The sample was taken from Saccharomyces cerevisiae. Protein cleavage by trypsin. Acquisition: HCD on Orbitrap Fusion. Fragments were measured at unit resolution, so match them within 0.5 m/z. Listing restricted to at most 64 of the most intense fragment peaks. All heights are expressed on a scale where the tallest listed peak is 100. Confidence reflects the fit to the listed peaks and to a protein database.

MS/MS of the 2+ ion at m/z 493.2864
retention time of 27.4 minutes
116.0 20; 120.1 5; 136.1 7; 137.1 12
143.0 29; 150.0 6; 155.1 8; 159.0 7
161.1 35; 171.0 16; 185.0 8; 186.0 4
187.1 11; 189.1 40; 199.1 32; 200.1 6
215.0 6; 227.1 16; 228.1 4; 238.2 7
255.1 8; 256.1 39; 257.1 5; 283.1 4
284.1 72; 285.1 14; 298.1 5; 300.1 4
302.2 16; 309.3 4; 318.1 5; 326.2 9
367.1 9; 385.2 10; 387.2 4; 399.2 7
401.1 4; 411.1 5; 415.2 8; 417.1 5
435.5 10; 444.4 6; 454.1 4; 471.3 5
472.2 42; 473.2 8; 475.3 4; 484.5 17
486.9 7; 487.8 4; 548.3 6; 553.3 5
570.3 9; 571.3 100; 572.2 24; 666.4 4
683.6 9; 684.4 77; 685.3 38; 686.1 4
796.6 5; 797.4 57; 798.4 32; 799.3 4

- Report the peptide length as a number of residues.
  A total of 9 residues.

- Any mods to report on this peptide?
  Yep: a heavy SILAC label on K9.

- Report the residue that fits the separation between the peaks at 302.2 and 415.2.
  For a gap of 113.0, the match is leucine or isoleucine (L/I), with residue mass 113.1.

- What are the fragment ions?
  y_1 (155.1), y_2 (256.1), y_3 (385.2), y_4 (472.2), y_5 (571.3), y_6 (684.4), y_7 (797.4), b_2 (189.1), b_3 (302.2), b_4 (415.2), y_1-18 (137.1), y_2-18 (238.2), y_3-18 (367.1), y_4-18 (454.1), y_5-18 (553.3), y_6-18 (666.4), b_2-18 (171.0), b_3-18 (284.1), a_2 (161.1), a_4 (387.2), precursor-18^2 (484.5), y_4 13C (473.2), y_5 13C (572.2), y_6 13C (685.3), y_7 13C (798.4)

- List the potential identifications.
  {"STLIVSETK[Label:13C(6)15N(2)]": "99%"}